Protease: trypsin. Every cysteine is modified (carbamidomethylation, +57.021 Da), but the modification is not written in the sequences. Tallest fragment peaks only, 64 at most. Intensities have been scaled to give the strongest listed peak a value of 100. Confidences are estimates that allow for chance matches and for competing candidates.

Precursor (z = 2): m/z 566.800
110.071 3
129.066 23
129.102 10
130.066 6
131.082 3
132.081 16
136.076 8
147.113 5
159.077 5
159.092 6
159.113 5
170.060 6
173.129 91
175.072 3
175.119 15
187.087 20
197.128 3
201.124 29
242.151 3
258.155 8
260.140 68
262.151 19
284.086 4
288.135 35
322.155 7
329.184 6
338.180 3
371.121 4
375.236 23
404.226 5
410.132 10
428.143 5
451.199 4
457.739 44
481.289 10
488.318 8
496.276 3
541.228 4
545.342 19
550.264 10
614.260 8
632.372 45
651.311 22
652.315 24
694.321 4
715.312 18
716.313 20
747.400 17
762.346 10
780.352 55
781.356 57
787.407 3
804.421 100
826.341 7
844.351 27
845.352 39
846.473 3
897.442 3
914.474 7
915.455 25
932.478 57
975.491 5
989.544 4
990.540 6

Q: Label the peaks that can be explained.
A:
ion	m/z
y(1)+	175.119
y(2)+	262.151
y(3)+	375.236
y(4)+	488.318
y(5)+	545.342
y(6)+	632.372
y(7)+	747.400
y(8)+	804.421
y(9)+	932.478
b(2)+	201.124
b(3)+	329.184
y(9)-H2O+	914.474
y(9)-NH3+	915.455
y(9)-H2O++	457.739
a(2)+	173.129
int(LQ)	242.151

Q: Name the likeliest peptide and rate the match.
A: SLQGDSGLISR [almost certain, 99%]

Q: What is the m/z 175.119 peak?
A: m/z 175.119 is identified as y(1)+, representing the last residue (R), charge 1+.